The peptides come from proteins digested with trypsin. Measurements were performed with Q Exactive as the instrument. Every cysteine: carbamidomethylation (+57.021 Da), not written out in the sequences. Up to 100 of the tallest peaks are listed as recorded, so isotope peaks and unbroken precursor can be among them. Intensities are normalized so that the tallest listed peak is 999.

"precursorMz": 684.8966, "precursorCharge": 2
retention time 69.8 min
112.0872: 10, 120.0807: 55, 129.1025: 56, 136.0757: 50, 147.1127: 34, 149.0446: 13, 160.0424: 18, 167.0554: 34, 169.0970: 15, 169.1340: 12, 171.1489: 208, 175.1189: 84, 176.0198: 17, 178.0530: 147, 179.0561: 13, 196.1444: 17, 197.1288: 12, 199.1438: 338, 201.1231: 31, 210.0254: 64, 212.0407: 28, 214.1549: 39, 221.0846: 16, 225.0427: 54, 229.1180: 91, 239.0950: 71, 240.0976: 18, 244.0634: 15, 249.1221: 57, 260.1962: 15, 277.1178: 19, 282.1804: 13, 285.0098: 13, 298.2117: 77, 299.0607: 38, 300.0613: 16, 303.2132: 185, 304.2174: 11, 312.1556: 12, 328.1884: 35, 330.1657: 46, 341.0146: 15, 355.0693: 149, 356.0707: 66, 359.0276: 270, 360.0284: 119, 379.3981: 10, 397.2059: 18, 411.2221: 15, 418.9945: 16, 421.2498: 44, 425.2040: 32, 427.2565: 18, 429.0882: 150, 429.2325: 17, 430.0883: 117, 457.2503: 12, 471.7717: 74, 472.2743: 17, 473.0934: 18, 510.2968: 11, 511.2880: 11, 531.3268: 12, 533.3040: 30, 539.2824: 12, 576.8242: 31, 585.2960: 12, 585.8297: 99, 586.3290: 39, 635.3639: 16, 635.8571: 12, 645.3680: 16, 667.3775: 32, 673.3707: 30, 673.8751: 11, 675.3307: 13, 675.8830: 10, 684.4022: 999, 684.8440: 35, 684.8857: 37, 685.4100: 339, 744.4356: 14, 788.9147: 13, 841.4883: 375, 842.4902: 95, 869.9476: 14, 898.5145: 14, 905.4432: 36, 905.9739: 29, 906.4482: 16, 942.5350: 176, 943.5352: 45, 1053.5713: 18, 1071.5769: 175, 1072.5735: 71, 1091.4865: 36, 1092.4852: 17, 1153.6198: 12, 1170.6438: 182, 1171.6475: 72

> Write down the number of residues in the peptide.
12 residues.

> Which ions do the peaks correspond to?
{"175.1189": "y1 +R", "303.2132": "y2 +K", "531.3268": "y4 +LD", "645.3680": "y5 +N", "744.4356": "y6 +V", "841.4883": "y7 +P", "421.2498": "y7²⁺", "942.5350": "y8 +T", "471.7717": "y8²⁺", "1071.5769": "y9 +E", "1170.6438": "y10 +V", "585.8297": "y10²⁺", "635.3639": "y11²⁺ +V", "199.1438": "b2 +VV", "298.2117": "b3 +V", "427.2565": "b4 +E", "1053.5713": "y9-H2O", "1153.6198": "y10-NH3", "576.8242": "y10-H2O²⁺", "510.2968": "b5-H2O", "171.1489": "a2", "675.8830": "precursor-H2O²⁺", "169.1340": "int. PV-CO", "197.1288": "int. PV", "201.1231": "int. VE-CO", "229.1180": "int. VE", "312.1556": "int. VET-H2O", "328.1884": "int. VVE", "330.1657": "int. VET", "429.2325": "int. VVET", "539.2824": "int. PVNLD", "667.3775": "int. PVNLDK", "112.0872": "R-NH3 immonium", "304.2174": "y2 13C", "472.2743": "y8²⁺ 13C", "586.3290": "y10²⁺ 13C", "842.4902": "y7 13C", "943.5352": "y8 13C", "1072.5735": "y9 13C", "1171.6475": "y10 13C"}

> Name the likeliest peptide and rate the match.
VVVETPVNLDKR
Confidence: near certain, 99%

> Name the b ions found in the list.
b2, b3 and b4.

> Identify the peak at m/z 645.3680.
m/z 645.3680: y5, the last 5 residues (NLDKR), charge 1+.